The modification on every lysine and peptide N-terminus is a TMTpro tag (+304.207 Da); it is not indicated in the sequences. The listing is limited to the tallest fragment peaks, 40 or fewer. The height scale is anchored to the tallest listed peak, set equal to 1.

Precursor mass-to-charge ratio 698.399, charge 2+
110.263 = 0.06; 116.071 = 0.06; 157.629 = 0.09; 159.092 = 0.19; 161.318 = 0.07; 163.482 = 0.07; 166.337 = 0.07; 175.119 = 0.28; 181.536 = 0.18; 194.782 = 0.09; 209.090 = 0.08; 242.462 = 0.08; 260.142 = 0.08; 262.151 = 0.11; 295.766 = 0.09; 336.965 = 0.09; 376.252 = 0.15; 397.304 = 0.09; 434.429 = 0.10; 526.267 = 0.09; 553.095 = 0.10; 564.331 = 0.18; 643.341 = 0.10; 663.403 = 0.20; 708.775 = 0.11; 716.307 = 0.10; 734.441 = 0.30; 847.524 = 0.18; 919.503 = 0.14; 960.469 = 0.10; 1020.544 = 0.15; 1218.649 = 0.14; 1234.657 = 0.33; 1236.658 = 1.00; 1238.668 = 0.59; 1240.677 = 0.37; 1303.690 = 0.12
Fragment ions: {"734.44": "b(5)", "175.12": "y(1)", "663.40": "b(4)", "159.09": "W immonium", "564.33": "b(3)", "847.52": "b(6)", "1020.54": "y(9)", "376.25": "b(1)", "919.50": "y(8)", "262.15": "y(2)"}
ID: ATSVALTWSR, confident
Modifications: only the fixed ones
Molecular formula: C56[13C]7H103N15[15N]2O18
Calculated monoisotopic mass: 1394.7843 Da
Organism: Mus musculus
Observed mass: 1394.783 Da
Order not fixed by the main ion series: T7-W8

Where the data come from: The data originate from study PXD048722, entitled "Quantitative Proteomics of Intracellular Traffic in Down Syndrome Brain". Derived from Mus musculus. Sample conditions: strain: Ts65Dn x B6C3F1 offspring; material: cerebral cortex synaptic fraction; extract: Triton-insoluble synaptic fraction. Digestion enzyme: trypsin. Analysis was carried out on Orbitrap Fusion.